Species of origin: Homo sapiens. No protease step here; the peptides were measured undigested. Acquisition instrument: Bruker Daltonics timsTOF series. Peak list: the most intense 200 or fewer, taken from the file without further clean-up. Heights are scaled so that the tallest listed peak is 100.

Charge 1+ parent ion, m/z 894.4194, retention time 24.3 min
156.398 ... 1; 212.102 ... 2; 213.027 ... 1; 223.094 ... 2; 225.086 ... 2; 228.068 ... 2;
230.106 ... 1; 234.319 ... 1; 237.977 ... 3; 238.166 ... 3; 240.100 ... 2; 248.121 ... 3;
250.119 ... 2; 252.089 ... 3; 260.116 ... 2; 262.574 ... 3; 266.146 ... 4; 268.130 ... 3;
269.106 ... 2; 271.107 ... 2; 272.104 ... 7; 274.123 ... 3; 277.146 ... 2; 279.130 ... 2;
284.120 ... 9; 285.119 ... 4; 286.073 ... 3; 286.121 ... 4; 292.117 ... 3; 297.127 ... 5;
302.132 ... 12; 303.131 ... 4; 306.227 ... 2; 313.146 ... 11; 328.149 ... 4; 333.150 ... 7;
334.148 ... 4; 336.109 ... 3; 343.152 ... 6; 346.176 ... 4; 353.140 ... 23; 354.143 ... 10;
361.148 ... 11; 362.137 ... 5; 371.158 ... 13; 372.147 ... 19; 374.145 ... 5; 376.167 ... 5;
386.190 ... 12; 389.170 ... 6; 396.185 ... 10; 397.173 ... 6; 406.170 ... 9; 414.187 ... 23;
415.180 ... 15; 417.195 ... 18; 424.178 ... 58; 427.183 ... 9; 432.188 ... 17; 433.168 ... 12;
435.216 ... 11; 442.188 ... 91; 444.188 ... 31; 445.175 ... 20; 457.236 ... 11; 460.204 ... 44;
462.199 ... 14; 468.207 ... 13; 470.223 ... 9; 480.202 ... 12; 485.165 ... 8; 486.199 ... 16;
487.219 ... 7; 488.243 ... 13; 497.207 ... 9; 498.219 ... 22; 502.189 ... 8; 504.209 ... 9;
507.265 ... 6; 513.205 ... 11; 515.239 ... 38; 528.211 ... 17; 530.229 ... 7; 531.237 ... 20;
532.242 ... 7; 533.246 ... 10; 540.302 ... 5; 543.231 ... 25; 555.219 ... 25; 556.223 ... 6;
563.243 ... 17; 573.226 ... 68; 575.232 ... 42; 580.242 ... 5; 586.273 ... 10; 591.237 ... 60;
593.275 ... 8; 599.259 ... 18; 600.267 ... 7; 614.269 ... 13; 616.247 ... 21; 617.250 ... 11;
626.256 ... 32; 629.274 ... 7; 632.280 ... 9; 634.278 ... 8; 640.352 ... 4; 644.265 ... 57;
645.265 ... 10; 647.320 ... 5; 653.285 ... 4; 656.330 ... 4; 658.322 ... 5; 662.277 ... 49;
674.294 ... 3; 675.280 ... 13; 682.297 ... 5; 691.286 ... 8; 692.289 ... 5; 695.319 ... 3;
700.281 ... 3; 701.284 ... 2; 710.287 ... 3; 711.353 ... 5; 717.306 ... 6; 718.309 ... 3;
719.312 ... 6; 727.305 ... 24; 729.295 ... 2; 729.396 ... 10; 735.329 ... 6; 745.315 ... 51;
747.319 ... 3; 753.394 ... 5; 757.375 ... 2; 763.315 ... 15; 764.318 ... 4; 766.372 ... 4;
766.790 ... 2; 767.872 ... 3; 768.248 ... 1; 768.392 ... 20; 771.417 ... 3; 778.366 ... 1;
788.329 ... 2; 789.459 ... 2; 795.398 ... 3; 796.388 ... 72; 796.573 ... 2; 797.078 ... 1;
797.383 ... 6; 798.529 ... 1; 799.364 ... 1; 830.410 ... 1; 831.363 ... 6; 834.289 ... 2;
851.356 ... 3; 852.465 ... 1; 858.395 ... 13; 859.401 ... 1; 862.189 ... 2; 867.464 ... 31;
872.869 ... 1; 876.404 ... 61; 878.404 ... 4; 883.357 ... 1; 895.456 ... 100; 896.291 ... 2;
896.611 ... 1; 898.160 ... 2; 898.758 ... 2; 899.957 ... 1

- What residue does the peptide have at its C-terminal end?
  Leucine or isoleucine [L/I].

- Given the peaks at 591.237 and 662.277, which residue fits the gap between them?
  gap=71.040; residue=alanine (A); residue mass=71.037

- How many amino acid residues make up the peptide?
  It contains 9 residues.

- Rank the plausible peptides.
  ETASAMATL
Match probability: 99%

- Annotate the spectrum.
  int AMA 274.123; b3 302.132; b3 isotope 303.131; int ASAM 361.148; b4-H2O 371.158; b4 389.170; y4 435.216; b5-H2O 442.188; b5 460.204; y5-H2O 488.243; a6 563.243; b6-H2O 573.226; b6 591.237; y6 593.275; a7 634.278; b7-H2O 644.265; b7-H2O isotope 645.265; b7 662.277; a8 735.329; b8-H2O 745.315; b8 763.315; b8 isotope 764.318; prec-H2O 876.404

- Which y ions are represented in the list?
  y4 and y6.

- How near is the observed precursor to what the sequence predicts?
  Against the calculated m/z of 894.4237, the error is -4.8 ppm.